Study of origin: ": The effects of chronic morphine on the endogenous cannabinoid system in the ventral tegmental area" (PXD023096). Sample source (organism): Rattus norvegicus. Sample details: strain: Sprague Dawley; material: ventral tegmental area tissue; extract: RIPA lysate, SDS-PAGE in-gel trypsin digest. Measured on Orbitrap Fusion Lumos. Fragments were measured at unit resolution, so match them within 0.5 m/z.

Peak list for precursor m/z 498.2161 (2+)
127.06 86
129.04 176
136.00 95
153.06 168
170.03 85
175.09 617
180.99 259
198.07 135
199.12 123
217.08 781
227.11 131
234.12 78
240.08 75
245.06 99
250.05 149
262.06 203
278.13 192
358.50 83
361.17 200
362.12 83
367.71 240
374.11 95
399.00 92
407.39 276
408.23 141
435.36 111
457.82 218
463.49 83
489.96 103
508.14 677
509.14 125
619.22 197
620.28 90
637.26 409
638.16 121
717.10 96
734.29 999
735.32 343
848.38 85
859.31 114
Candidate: M[+15.9949]NPEFADR (confident, 99%)
Modifications: oxidation on M1
Formula: C41H62N12O15S
Monoisotopic mass: 994.4178 Da
Share of listed intensity explained: 52%
Cleavages seen: 6 of 7
Protein: ERC protein 2 (Erc2, Q8K3M6)
Organism: Rattus norvegicus
Precursor neutral mass: 994.418 Da
Order not shown by the fragments: A6-D7
Explained peaks: 734.29 = y6, 508.14 = y4, 175.09 = y1, 637.26 = y5, 735.32 = y6 iso1, 367.71 = y6(2+), 262.06 = b2, 361.17 = y3, 619.22 = y5-18, 509.14 = y4 iso1, 638.16 = y5 iso1, 245.06 = b2-17, 848.38 = y7, 234.12 = a2